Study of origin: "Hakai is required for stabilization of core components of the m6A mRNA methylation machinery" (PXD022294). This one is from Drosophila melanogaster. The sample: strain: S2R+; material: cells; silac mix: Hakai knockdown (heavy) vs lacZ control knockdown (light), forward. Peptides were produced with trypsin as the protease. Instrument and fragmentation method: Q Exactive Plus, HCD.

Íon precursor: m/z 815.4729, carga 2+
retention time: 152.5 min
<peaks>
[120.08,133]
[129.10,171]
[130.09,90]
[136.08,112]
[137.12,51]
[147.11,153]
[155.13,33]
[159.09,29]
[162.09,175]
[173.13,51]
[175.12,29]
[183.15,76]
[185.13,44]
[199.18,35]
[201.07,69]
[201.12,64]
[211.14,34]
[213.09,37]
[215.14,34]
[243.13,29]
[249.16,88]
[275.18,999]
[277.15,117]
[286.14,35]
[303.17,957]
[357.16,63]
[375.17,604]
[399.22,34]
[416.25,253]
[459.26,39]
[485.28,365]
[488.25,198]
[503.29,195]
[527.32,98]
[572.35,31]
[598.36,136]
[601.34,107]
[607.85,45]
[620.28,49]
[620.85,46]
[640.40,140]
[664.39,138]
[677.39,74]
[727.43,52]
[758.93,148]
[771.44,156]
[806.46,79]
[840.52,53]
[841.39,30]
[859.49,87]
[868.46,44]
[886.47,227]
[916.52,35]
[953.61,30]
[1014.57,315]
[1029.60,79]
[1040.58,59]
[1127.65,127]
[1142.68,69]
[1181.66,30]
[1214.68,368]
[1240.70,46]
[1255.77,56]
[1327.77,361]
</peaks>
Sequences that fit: {"[+26.0157]-LYLSIKDGILLC[+125.0477]K": "40%"}
Measured neutral mass: 1628.931 Da
Ion assignments: {"y1-H2O": 129.10, "y1-NH3": 130.09, "Y immonium": 136.08, "y1": 147.11, "internal LS-CO": 173.13, "internal LS": 201.12, "internal YL-CO": 249.16, "a2": 275.18, "internal YL": 277.15, "internal DGI": 286.14, "b2": 303.17, "y2-H2O": 357.16, "y2": 375.17, "internal DGIL": 399.22, "b3": 416.25, "b4-H2O": 485.28, "y3": 488.25, "b4": 503.29, "b5-H2O": 598.36, "y4": 601.34, "y10++": 607.85, "y11++": 664.39, "b6-NH3": 727.43, "y6": 771.44, "parent-H2O++": 806.46, "b7": 859.49, "y7-H2O": 868.46, "y7": 886.47, "b8": 916.52, "y8": 1014.57, "b9": 1029.60, "y9": 1127.65, "b10": 1142.68, "y10": 1214.68, "b11": 1255.77, "y11": 1327.77}